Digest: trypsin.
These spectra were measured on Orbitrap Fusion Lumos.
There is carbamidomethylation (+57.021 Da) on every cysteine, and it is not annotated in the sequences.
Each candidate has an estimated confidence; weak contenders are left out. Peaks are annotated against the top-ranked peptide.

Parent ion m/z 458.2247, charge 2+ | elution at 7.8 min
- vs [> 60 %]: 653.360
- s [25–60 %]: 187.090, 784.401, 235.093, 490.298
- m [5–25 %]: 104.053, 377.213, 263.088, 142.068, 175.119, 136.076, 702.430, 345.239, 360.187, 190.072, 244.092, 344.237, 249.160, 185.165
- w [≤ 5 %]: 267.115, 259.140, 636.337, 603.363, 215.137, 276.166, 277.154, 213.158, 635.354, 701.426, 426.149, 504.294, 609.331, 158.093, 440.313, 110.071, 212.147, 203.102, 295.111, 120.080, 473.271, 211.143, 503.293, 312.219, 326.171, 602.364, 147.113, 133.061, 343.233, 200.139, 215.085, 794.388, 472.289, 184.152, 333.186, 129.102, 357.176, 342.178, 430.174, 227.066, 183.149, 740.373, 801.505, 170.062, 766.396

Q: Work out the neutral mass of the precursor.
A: 914.435 Da, where the mass equals 2 times (m/z − 1.00728).

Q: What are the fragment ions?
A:
175.119: y1 +R
276.166: y2 +T
377.213: y3 +T
490.298: y4 +L
653.360: y5 +Y
784.401: y6 +M
263.088: b2 +MM
426.149: b3 +Y
158.093: y1-17
259.140: y2-17
360.187: y3-17
472.289: y4-18
473.271: y4-17
635.354: y5-18
636.337: y5-17
766.396: y6-18
235.093: a2
203.102: int TT
215.137: int LT
249.160: int YL-28
267.115: int MY-28
277.154: int YL
295.111: int MY
104.053: immonium M
136.076: immonium Y

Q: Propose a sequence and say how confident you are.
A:
* MMYLTTR (almost certain)

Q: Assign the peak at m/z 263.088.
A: You are looking at b2 at m/z 263.088, which corresponds to the first 2 residues (MM), charge 1+.

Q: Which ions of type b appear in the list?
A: b2 and b3.

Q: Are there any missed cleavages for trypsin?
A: Missed cleavages: none.